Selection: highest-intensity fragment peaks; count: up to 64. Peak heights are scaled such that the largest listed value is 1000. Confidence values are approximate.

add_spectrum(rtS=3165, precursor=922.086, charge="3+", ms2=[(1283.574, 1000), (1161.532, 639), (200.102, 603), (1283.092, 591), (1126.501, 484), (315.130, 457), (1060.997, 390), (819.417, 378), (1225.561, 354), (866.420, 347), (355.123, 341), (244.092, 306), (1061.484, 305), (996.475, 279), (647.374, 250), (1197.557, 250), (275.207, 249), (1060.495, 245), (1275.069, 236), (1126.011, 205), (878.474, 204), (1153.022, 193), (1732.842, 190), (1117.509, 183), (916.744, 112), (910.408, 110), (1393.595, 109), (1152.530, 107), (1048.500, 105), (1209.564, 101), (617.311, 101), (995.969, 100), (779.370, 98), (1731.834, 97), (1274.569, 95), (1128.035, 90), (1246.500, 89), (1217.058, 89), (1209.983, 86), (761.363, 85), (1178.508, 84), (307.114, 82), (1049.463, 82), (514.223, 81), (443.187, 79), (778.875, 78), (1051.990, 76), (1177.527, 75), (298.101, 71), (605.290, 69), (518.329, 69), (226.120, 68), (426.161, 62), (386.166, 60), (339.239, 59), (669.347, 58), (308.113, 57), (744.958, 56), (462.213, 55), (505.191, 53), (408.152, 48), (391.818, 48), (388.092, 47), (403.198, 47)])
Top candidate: AQDGAAMEMQPLKSEEGGDGDEKDKK [confident]
Modified residues: none | Chemical formula: C111H182N32O46S2 | Monoisotopic mass: 2763.2327 Da | Share of listed intensity explained: 58% | Species: Homo sapiens | Neutral mass: 2763.236 Da
Peak annotations: 275.207 (y2), 518.329 (y4), 647.374 (y5), 819.417 (y7), 1048.500 (y10), 1177.527 (y11), 1393.595 (y13), 1731.834 (y16), 866.420 (y16 2+), 995.969 (y18 2+), 1060.495 (y19 2+), 1126.011 (y20 2+), 1161.532 (y21 2+), 1225.561 (y23 2+), 200.102 (b2), 315.130 (b3), 443.187 (b5), 514.223 (b6), 1117.509 (y20-NH3 2+), 1152.530 (y21-H2O 2+), 1153.022 (y21-NH3 2+), 1217.058 (y23-NH3 2+), 1274.569 (y24-NH3 2+), 298.101 (b3-NH3), 355.123 (b4-NH3), 426.161 (b5-NH3), 226.120 (int. QP), 244.092 (int. QD), 339.239 (int. PLK), 1060.997 (y19 2+ M+1), 1275.069 (y24-NH3 2+ M+1), 1732.842 (y16 M+1)

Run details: The sample is from Homo sapiens. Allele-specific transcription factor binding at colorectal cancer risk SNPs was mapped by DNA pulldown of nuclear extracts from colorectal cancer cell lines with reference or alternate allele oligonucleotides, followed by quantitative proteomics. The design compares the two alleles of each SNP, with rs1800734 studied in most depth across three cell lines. Experimental condition: strain: LoVo. The digestion used trypsin. Fragmentation = HCD.